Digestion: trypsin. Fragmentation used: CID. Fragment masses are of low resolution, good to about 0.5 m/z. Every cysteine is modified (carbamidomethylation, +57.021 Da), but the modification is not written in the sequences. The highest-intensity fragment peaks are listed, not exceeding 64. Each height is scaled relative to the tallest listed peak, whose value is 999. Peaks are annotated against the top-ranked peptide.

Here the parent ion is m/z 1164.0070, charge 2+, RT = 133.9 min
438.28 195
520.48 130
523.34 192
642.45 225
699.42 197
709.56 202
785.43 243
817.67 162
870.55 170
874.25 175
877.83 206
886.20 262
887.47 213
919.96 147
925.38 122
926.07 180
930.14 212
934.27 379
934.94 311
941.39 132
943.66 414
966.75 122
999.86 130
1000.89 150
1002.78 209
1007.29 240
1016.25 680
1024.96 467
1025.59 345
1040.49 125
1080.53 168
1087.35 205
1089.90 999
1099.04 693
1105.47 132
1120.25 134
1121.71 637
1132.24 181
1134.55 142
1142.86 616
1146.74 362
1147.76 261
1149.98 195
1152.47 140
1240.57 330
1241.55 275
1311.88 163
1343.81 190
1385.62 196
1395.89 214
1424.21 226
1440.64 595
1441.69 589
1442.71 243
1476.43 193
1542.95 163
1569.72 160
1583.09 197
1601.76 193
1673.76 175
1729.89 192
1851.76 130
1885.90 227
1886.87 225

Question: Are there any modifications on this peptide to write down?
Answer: Negative.

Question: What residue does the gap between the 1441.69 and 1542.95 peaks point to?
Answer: That is a gap of 101.26, so it matches threonine (T) (residue mass 101.05).

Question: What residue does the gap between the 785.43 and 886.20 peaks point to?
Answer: Between the peaks lies a gap of 100.77, matching threonine (T), for which the residue mass is 101.05.

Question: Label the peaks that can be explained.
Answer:
887.47 y7
1087.35 y9 +TV
1441.69 y13
1542.95 y14 +T
1673.76 y15 +M
785.43 b7
886.20 b8 +T
1040.49 b10 +GP
1240.57 b12 +AE
1440.64 b14 +TV
1729.89 b16 +CE
1885.90 b18 +GV
1024.96 b19++ +Y
925.38 b9-H2O
523.34 b5 or y4-H2O
943.66 b9 or b18++
1241.55 b12 isotope
1442.71 y13 isotope
1886.87 b18 isotope

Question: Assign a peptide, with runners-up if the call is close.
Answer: DNGHVMMTGPAETVCEGVYFL
Probability correct: 0.99

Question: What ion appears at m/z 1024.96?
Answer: m/z 1024.96 is identified as b19++, representing the first 19 residues (DNGHVMMTGPAETVCEGVY), charge 2+.